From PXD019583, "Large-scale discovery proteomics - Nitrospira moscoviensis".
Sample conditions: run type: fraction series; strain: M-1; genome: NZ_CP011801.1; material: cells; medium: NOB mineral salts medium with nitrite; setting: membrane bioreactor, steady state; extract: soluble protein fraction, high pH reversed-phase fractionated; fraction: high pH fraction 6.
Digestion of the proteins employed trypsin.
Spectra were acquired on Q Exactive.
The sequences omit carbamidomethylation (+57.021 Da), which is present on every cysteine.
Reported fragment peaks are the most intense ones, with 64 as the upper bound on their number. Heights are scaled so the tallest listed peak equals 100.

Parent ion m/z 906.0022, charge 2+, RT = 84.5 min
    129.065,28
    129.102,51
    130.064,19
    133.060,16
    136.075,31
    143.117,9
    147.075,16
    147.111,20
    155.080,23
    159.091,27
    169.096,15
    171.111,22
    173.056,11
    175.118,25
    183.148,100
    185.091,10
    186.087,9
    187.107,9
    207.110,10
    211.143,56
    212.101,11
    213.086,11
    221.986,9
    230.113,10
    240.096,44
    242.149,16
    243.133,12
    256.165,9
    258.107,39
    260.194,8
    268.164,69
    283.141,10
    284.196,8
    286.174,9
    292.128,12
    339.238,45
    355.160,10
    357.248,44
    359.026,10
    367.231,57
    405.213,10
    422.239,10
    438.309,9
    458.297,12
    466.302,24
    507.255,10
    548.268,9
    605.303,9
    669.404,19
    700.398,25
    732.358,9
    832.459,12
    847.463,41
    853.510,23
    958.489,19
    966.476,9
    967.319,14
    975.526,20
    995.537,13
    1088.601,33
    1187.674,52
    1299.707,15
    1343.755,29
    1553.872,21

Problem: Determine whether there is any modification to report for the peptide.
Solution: No.

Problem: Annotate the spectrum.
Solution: y1-H2O (129.102), y1 (147.111), a2 (230.113), b2-H2O (240.096), internal GVV (256.165), b2 (258.107), y2 (260.194), internal PIG (268.164), y3-H2O (339.238), b3 (355.160), y3 (357.248), internal PIGV (367.231), y4 (458.297), internal PIGVV (466.302), b5-H2O (507.255), y7 (700.398), y8 (847.463), y9-NH3 (958.489), y9 (975.526), y10 (1088.601), y11 (1187.674), y13 (1343.755)

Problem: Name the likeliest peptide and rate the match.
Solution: EQPIGVVLQFGGQTPLK, 99%